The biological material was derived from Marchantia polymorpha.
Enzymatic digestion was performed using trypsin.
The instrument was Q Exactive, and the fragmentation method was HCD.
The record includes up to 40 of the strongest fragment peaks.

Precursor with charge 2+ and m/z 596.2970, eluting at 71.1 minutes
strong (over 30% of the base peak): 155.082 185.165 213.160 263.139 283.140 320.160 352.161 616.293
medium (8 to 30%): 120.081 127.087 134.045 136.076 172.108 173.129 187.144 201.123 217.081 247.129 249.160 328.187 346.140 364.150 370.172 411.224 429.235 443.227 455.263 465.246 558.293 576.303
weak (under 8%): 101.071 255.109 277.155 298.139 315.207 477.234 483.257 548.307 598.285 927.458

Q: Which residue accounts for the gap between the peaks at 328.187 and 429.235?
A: The interval measures 101.048 and matches threonine (T), residue mass 101.048.

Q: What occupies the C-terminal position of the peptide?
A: Aspartate [D].

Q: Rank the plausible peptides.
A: LVDTFPGQSID, 99%

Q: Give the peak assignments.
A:
101.071 → immonium Q
120.081 → immonium F
134.045 → y1+
185.165 → a2+
213.160 → b2+
247.129 → y2+
283.140 → int(PGQ)
328.187 → b3+
346.140 → int(DTF-H2O)
364.150 → int(DTF)
370.172 → int(PGQS)
411.224 → b4-H2O+
429.235 → b4+
483.257 → int(PGQSI)
548.307 → a5+
558.293 → b5-H2O+
576.303 → b5+
598.285 → y6-H2O+
616.293 → y6+
927.458 → b9-H2O+